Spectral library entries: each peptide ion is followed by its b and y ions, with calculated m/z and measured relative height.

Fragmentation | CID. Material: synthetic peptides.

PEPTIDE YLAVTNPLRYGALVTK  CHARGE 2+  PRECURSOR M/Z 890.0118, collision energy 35
248.16 1 y2
277.15 10 b2
347.23 17 y3
348.19 20 b3
447.26 7 b4
454.27 1 y8++
460.31 16 y4
531.35 11 y5
548.31 4 b5
559.34 6 y10++
588.37 14 y6
596.33 4 b10++
616.36 8 y11++
624.84 26 b11++
660.36 63 b12++
662.35 12 b6
666.89 20 y12++
716.42 50 y13++
716.90 50 b13++
751.43 53 y7
751.94 53 y14++
759.40 11 b7
766.44 19 b14++
808.48 16 y15++
816.96 18 b15++
872.49 89 b8
907.54 12 y8
1020.62 10 y9
1028.59 40 b9
1117.67 73 y10
1191.65 18 b10
1231.72 29 y11
1248.67 15 b11
1319.71 45 b12
1332.76 44 y12
1431.83 8 y13
1432.79 78 b13
1502.87 9 y14
1531.86 100 b14
1615.95 3 y15
1632.91 27 b15

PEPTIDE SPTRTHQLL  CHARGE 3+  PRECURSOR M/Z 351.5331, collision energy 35
132.10 11 y1
185.09 2 b2
221.62 1 b4++
245.19 2 y2
272.15 1 b5++
286.14 1 b3
306.18 7 y5++
340.68 4 b6++
373.24 1 y3
384.23 1 y6++
404.71 26 b7++
434.75 17 y7++
442.24 1 b4
461.25 100 b8++
483.28 19 y8++
510.30 1 y4
543.29 1 b5
611.35 1 y5
680.35 1 b6
808.41 1 b7
868.50 1 y7

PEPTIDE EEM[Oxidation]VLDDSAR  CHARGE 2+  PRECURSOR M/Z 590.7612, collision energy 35
175.12 2 y1
246.16 4 y2
259.09 2 b2
282.12 1 y5++
333.19 10 y3
338.67 1 y6++
388.20 40 y7++
406.13 3 b3
448.22 27 y4
461.72 13 y8++
505.20 5 b4
526.24 12 y9++
563.24 100 y5
618.28 6 b5
676.33 83 y6
733.31 3 b6
775.39 23 y7
848.33 1 b7
922.43 6 y8
935.37 1 b8
1006.40 1 b9
1051.47 1 y9